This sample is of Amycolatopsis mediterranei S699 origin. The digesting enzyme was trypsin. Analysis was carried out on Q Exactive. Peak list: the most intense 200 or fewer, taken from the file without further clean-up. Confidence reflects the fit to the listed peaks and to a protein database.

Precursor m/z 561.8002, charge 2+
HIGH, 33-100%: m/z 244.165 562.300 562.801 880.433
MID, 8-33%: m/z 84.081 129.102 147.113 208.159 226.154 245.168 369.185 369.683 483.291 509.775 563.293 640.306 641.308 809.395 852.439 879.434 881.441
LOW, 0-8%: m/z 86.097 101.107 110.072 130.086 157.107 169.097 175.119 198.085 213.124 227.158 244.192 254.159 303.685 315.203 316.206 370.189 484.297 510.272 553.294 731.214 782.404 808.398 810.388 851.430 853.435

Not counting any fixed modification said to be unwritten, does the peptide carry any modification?
Negative.

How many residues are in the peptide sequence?
Peptide length = 11 residues.

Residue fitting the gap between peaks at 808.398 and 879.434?
Measured gap 71.036 versus residue mass 71.037: a match to alanine (A).

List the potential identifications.
RPDAAEPAAPK
Probability correct: 99%

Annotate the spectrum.
84.081 → K-NH3 immonium
101.107 → K immonium
129.102 → y1-H2O
130.086 → y1-NH3
147.113 → y1
169.097 → int. PA
226.154 → y2-H2O
227.158 → y2-H2O M+1
244.165 → y2
245.168 → y2 M+1
254.159 → b2
315.203 → y3
316.206 → y3 M+1
369.185 → b3
370.189 → b3 M+1
483.291 → y5
484.297 → y5 M+1
553.294 → parent-NH3^2
640.306 → b6
808.398 → b8
851.430 → y9-H2O
879.434 → b9

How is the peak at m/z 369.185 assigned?
The signal at m/z 369.185 is annotated b3: the first 3 residues (RPD), charge 1+.

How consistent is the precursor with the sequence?
Calc. m/z 561.7987, error +2.6 ppm.